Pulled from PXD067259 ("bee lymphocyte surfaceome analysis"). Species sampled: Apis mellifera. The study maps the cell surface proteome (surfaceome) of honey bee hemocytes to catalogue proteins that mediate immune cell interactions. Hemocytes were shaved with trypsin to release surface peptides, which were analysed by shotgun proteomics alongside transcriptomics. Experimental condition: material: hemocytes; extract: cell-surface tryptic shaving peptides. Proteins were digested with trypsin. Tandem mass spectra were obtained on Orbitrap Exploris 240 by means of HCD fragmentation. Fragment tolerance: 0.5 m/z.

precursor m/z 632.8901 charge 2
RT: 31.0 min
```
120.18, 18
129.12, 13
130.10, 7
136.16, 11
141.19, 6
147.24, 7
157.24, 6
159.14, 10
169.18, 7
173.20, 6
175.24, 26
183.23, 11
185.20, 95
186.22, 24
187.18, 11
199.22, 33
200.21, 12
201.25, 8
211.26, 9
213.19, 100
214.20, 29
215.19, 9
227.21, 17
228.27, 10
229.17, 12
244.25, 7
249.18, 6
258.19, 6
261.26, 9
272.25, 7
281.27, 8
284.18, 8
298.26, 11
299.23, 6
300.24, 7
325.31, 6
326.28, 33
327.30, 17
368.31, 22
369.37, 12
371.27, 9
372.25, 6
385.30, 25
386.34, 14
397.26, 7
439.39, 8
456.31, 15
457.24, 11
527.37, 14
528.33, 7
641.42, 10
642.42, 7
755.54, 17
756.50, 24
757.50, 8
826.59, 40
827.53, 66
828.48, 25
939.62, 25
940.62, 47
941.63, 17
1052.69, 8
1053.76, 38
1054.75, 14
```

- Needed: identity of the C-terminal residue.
  Arginine, symbol R.

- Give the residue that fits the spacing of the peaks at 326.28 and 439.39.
  Peak-to-peak difference 113.11; matches leucine or isoleucine (L/I), residue mass 113.08.

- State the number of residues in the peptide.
  Residue count: 12.

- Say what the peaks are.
  y1 175.24, y3 385.30, y4 456.31, y5 527.37, y6 641.42, y7 755.54, y8 826.59, y9 939.62, y10 1052.69, b2 213.19, b3 326.28, b4 439.39, y1-H2O 157.24, y3-NH3 368.31, a2 185.20, a3 298.26

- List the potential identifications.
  {"LVIIANNAAPLR": 0.99}

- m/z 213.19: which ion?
  The peak at m/z 213.19 comes from b2, that is, the first 2 residues (LV), charge 1+.

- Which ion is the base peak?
  The m/z 213.19 peak is b2, meaning the first 2 residues (LV), charge 1+.